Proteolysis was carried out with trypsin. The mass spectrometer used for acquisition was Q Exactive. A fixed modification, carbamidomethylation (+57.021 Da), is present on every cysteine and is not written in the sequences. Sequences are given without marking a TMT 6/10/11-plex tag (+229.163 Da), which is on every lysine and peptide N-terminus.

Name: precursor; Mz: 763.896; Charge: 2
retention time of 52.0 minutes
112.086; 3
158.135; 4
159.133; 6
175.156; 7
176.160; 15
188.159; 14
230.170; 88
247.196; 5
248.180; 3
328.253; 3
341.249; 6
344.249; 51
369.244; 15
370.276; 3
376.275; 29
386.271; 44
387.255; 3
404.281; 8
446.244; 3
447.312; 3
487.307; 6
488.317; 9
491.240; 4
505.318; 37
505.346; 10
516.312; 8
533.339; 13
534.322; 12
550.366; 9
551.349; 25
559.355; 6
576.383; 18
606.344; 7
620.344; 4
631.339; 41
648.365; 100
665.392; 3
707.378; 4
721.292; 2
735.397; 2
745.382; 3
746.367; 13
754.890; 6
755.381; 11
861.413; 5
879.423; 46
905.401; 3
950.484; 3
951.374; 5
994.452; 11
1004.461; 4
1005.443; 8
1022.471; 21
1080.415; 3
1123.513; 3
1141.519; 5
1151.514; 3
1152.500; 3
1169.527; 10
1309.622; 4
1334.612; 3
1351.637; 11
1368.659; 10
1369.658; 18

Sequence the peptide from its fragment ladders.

A neutral mass of 1525.777 Da follows from the precursor at m/z 763.896 with charge 2+.

The y series goes from the C-terminus, and its starting value is water plus a proton (19.018):
y1 376.275: +357.257 = K(+229.16)
y2 505.318: +129.043 = E
y3 620.344: +115.026 = D
y4 707.378: +87.034 = S
y6 879.423: +172.045 = a gap that may be D + G (this step gives no order)
y7 994.452: +115.029 = tentatively D
y8 1141.519: +147.067 = F
From: last y ion; to: whole peptide (MH+); difference: 385.27 = R with the terminal +229.16

b ladder, starting at 1.007 for a proton, read from the N-terminus:
b1 386.271: +385.264 = R with the terminal +229.16
b2 533.339: +147.068 = F
b3 648.365: +115.026 = tentatively D
b 1022.471: +374.106 = residues not identified by this step
b 1151.514: +129.043 = E
Beyond the last b ion, up to the whole peptide (MH+, less water): 357.26 = K(+229.16)

Putting the steps together: RF[gap 115.026][gap 172.045]SDEK. This is not a full sequence.

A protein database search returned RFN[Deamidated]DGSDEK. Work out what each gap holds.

115.026: N[Deamidated], 115.027 by calculation
172.045: DG, 172.048 by calculation
Its calculated mass is 1525.778 Da, and the precursor gives 1525.777.

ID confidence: near certain, 99%
Fragment annotation: 376.275 y1, 505.318 y2, 620.344 y3, 707.378 y4, 879.423 y6, 994.452 y7, 1141.519 y8, 386.271 b1, 533.339 b2, 648.365 b3, 1022.471 b7, 1151.514 b8, 487.307 y2-H2O, 861.413 y6-H2O, 1123.513 y8-H2O, 516.312 b2-NH3, 631.339 b3-NH3, 745.382 b4-H2O, 746.367 b4-NH3, 1004.461 b7-H2O, 1005.443 b7-NH3, 505.346 a2, 754.890 precursor-H2O²⁺, 755.381 precursor-NH3²⁺, 112.086 imm(R-NH3), 230.170 intact tag